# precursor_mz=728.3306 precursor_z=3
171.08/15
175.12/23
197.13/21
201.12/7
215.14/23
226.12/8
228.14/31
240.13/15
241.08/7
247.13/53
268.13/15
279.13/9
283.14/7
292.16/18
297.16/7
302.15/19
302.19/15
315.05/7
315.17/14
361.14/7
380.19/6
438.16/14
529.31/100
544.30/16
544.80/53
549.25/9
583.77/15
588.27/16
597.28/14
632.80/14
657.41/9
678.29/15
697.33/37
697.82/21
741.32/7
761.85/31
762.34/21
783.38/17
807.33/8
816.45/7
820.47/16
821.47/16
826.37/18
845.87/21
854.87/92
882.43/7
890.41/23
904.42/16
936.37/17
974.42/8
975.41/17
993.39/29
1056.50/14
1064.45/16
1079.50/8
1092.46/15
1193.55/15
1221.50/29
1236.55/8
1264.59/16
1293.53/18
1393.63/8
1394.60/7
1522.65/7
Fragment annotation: 247.13 = y2; 228.14 = b3; 315.17 = b4; 588.27 = b7; 1056.50 = b12; 1193.55 = b13; 597.28 = b13 2+; 1264.59 = b14; 632.80 = b14 2+; 1393.63 = b15; 697.33 = b15 2+; 761.85 = b16 2+; 826.37 = b17 2+; 854.87 = b18 2+; 904.42 = b19 2+; 297.16 = b4-H2O; 845.87 = b18-H2O 2+; 361.14 = STGD internal; 549.25 = PGGEHA internal
Rank 1: GGLSTGDKPGGEHAEEEGVEID (0.99)
Calculated mass: 2181.9662 Da | Explained intensity: 36% | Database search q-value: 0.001 | Residues whose order the peaks leave open: G1-L3, T5-D7, K8-E12, I21-D22

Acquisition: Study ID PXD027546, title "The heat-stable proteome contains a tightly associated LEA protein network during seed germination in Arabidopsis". Origin (species): Arabidopsis thaliana. The sample: strain: Col-0; genotype: wild type; extract: heat-stable protein fraction. The proteins had been digested by trypsin. Measured on Q Exactive HF (HCD).